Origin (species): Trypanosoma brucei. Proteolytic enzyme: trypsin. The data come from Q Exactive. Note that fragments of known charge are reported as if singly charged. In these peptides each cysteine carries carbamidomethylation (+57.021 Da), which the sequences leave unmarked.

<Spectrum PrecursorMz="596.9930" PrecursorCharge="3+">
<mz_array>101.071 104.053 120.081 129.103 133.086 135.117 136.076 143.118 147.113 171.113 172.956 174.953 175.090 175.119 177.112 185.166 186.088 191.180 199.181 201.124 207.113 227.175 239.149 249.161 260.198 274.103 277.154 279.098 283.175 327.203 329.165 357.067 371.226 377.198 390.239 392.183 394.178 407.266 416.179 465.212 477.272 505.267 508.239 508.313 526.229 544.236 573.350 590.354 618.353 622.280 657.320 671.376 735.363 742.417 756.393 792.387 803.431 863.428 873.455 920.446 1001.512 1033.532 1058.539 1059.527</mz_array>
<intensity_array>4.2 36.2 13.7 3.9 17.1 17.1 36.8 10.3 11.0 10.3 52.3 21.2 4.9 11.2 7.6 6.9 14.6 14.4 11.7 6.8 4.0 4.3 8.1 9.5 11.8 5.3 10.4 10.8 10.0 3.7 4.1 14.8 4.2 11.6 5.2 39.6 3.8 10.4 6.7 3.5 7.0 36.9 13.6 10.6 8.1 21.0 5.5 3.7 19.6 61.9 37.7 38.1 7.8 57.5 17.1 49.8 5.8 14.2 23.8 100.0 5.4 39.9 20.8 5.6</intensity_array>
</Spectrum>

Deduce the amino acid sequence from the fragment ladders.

The neutral mass calculated from the precursor m/z 596.9930 and charge 3+ is 1787.957 Da.

y series read C-terminus first; origin at water plus a proton (19.018):
y1 147.113: +128.095 = K
y2 260.198: +113.085 = L/I
y3 407.266: +147.068 = F
y4 508.313: +101.047 = T
y5 671.376: +163.063 = Y
y6 742.417: +71.041 = A
y7 873.455: +131.038 = M
y 1001.512: +128.057 = tentatively Q, or A + G, order unknown
y 1058.539: +57.027 = G
Intact peptide (MH+) less the final y ion: 730.43 = a stretch that the mass alone does not identify

Beginning at a proton (1.007), read the b ions from the N-terminus:
b 392.183: +391.176 = a stretch that the mass alone does not identify
b 505.267: +113.084 = L/I
b 618.353: +113.086 = L/I

From b 618.353, y 1058.539 and the neutral mass: 113.08 = L/I

That gives (391.176 Da)LLLG(128.057 Da)MAYTFLK; these steps do not settle the rest. L is written for L/I.

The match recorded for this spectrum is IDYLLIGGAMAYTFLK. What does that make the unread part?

Gap 391.176 -> IDY (391.174)
Gap 128.057 -> GA (128.059)
Its calculated mass is 1787.953 Da, and the precursor gives 1787.957.

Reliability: very high, 99%
Explained peaks:
  104.053 immonium M
  120.081 immonium F
  129.103 y1-H2O
  136.076 immonium Y
  147.113 y1
  186.088 internal GGA
  201.124 a2
  260.198 y2
  390.239 y3-NH3
  392.183 b3
  407.266 y3
  477.272 a4
  505.267 b4
  508.313 y4
  590.354 a5
  618.353 b5
  671.376 y5
  742.417 y6
  873.455 y7
  1001.512 y9
  1058.539 y10